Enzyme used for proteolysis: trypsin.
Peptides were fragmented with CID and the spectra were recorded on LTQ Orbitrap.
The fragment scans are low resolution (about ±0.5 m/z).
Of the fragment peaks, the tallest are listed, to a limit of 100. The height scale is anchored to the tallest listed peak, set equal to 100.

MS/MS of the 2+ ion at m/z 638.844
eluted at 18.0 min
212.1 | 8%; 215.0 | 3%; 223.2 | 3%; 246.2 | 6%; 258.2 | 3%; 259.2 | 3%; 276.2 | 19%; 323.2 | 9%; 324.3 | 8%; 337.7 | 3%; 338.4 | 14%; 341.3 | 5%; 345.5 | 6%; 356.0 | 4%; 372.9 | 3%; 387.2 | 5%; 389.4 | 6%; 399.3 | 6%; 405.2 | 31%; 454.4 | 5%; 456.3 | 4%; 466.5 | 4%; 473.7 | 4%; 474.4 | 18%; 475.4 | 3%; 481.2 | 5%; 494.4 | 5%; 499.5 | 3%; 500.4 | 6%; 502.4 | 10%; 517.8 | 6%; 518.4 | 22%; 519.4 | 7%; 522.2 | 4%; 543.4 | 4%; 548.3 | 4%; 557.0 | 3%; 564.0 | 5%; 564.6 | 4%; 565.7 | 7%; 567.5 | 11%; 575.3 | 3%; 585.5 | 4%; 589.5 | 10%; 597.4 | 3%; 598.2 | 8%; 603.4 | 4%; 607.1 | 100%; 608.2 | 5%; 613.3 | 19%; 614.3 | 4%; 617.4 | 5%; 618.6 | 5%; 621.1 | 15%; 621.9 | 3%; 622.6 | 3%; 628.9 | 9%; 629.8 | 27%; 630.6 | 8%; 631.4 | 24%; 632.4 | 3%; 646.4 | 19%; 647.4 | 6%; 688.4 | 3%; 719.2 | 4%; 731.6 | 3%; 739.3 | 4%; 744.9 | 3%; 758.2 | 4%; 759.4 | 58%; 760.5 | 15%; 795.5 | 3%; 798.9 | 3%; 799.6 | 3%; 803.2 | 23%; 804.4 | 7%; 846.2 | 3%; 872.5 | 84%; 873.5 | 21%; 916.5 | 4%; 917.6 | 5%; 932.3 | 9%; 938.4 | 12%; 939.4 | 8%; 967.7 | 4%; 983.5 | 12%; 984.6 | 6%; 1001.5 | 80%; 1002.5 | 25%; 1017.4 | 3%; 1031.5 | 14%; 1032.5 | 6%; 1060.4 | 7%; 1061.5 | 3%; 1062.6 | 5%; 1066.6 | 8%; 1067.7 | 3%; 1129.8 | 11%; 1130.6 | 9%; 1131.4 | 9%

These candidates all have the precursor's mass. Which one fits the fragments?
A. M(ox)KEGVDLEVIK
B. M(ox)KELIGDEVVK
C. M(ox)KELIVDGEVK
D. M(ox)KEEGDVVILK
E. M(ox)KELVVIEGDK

B

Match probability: 0.99
Annotated peaks: 246.2 y2, 474.4 y4, 589.5 y5, 646.4 y6, 759.4 y7, 872.5 y8, 1001.5 y9, 1129.8 y10, 276.2 b2, 405.2 b3, 518.4 b4, 631.4 b5, 688.4 b6, 1031.5 b9, 456.3 y4-H2O, 983.5 y9-H2O, 258.2 b2-H2O, 387.2 b3-H2O, 500.4 b4-H2O, 613.3 b5-H2O, 603.4 a5, 629.8 parent-H2O++, 475.4 y4 isotope, 519.4 b4 isotope, 632.4 b5 isotope, 647.4 y6 isotope, 760.5 y7 isotope, 873.5 y8 isotope, 1002.5 y9 isotope, 1032.5 b9 isotope